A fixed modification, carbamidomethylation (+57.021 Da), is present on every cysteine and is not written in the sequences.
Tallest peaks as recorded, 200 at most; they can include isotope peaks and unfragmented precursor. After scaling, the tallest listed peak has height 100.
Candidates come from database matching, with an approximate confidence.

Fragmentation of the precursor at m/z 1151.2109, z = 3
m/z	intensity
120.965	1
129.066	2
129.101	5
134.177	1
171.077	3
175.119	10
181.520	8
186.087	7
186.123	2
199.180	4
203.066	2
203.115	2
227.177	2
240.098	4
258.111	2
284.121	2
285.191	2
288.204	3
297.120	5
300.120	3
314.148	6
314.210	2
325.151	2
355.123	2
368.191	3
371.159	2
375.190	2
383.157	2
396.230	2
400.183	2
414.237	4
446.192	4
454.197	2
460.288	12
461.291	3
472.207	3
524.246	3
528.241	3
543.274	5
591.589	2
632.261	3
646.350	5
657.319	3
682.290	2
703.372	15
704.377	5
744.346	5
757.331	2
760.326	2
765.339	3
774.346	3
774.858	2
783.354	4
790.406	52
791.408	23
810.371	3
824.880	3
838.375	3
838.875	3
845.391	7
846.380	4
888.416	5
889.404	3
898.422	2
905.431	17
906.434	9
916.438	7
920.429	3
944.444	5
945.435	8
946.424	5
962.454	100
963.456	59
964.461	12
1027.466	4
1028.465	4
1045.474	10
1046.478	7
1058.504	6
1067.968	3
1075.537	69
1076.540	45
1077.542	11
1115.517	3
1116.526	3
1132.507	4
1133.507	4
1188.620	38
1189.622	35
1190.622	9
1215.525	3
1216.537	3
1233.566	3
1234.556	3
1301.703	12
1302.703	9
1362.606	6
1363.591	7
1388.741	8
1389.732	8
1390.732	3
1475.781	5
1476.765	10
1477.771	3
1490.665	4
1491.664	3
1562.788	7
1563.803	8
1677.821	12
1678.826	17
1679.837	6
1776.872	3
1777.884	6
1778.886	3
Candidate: VGKEENSTAESTEQGQVDSSSLLLGDSGGETALR
Probability correct: 99%
Calculated monoisotopic mass: 3450.6234 Da | Error: -3.6 ppm | Share of listed intensity explained: 85% | Residues the ladder does not order: V1-K3, G29-E30, T31-A32
Annotated peaks:
a2: 129.101
y1: 175.119
int QG: 186.087
int GK: 186.123
int LL-CO: 199.180
int DS: 203.066
int LL: 227.177
int EQ-H2O: 240.098
int EQ: 258.111
b3: 285.191
y2: 288.204
int QGQ: 314.148
int SLL: 314.210
int SSSL: 375.190
b4-H2O: 396.230
int GQVD: 400.183
b4: 414.237
y4: 460.288
y4 13C: 461.291
b5: 543.274
y6: 646.350
b6: 657.319
y7: 703.372
y7 13C: 704.377
b7: 744.346
b15-H2O²⁺: 765.339
b15²⁺: 774.346
y8: 790.406
y8 13C: 791.408
b16²⁺: 838.375
b16²⁺ 13C: 838.875
b8: 845.391
y9-NH3: 888.416
b9-H2O: 898.422
y9: 905.431
y9 13C: 906.434
b9: 916.438
y10-H2O: 944.444
b18²⁺: 945.435
y10: 962.454
y10 13C: 963.456
y10 13C2: 964.461
b10-H2O: 1027.466
b10-NH3: 1028.465
b10: 1045.474
b10 13C: 1046.478
y11-NH3: 1058.504
y11: 1075.537
y11 13C: 1076.540
y11 13C2: 1077.542
b11: 1132.507
b11 13C: 1133.507
y12: 1188.620
y12 13C: 1189.622
y12 13C2: 1190.622
b12-H2O: 1215.525
b12-NH3: 1216.537
b12: 1233.566
y13: 1301.703
y13 13C: 1302.703
b13: 1362.606
y14: 1388.741
y15: 1475.781
b14: 1490.665
b14 13C: 1491.664
y16: 1562.788
y16 13C: 1563.803
y17: 1677.821
y17 13C: 1678.826
y17 13C2: 1679.837
y18: 1776.872
y18 13C: 1777.884
y18 13C2: 1778.886

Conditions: Source species: Toxoplasma gondii ME49. Experimental condition: strain: ME49; extract: in-gel tryptic digest. The digesting enzyme was trypsin. Mass spectrometer used: Orbitrap Eclipse.